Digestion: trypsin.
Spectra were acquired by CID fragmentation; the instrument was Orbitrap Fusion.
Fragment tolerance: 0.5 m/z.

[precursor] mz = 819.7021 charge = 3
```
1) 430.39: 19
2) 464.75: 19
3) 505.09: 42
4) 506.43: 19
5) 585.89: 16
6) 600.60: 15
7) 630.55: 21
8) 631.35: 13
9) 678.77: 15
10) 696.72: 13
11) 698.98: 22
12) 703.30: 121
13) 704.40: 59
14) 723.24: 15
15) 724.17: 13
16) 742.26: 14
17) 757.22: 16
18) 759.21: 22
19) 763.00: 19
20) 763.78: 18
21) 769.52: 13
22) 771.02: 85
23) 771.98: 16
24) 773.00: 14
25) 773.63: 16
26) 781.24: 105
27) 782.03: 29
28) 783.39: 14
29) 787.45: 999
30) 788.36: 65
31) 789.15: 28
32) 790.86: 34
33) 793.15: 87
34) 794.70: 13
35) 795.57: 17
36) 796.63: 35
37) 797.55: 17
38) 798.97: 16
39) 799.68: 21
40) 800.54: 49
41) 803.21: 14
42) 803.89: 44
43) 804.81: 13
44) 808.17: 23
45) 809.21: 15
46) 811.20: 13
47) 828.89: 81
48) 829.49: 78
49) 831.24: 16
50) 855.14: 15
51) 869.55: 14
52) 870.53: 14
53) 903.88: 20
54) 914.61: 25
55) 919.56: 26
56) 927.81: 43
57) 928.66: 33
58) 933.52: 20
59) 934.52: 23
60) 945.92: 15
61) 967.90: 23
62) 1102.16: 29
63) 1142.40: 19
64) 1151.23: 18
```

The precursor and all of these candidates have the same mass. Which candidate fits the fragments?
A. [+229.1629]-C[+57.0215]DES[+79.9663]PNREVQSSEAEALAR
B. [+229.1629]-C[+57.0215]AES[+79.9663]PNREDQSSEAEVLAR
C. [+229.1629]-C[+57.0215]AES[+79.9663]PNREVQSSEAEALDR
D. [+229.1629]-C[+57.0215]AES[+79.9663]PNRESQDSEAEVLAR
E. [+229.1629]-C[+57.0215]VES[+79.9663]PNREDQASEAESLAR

A, sequence [+229.1629]-C[+57.0215]DES[+79.9663]PNREVQSSEAEALAR. Looking at matched b and y ions, we get 11 for A, 5 for B, 6 for C, 5 for D and 5 for E.

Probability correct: 99%
Peak identities:
630.55 y6
759.21 y7
933.52 y9
828.89 y15(2+)
505.09 b2
698.98 b9(2+)
703.30 b4-98
787.45 precursor-98(3+)
704.40 b4-98 iso1